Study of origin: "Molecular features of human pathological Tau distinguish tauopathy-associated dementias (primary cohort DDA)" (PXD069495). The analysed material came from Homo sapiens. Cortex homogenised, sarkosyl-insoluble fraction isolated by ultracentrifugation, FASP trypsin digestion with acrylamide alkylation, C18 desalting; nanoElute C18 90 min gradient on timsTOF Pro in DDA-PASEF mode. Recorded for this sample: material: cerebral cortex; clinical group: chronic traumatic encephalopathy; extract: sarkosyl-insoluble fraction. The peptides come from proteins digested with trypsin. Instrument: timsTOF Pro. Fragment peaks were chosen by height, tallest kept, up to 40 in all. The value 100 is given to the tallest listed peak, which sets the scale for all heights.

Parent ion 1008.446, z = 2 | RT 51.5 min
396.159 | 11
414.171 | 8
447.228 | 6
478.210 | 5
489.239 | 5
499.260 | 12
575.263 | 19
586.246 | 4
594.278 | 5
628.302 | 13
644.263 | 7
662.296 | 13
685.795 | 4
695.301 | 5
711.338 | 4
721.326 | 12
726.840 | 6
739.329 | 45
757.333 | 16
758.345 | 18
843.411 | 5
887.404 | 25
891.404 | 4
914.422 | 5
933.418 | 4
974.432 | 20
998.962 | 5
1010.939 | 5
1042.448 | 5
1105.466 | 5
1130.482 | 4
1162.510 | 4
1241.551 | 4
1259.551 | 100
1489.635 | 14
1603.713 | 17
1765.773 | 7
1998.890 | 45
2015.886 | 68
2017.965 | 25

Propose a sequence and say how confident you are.
YSYLTEPGMSPQSPC[Propionamide]ER (confident)

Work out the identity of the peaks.
y11 1259.551
precursor 2015.886
b6-H2O 739.329
y7 887.404
y8 974.432
y4 575.263
b6 757.333
y13 1489.635
y5 662.296
b5 628.302
b3-H2O 396.159
b3 414.171
y15 1765.773
y9 1105.466
b9 1042.448
y3 478.210
y12-H2O 2+ 685.795
y10 1162.510
y11-H2O 1241.551

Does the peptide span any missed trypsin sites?
Missed cleavages: none.

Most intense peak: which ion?
It is y11 at m/z 1259.551: the last 11 residues (PGMSPQSPCER), charge 1+.

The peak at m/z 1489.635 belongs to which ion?
The peak at m/z 1489.635 is assigned to y13, which represents the last 13 residues (TEPGMSPQSPCER), charge 1+.

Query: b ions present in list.
b3, b5, b6 and b9.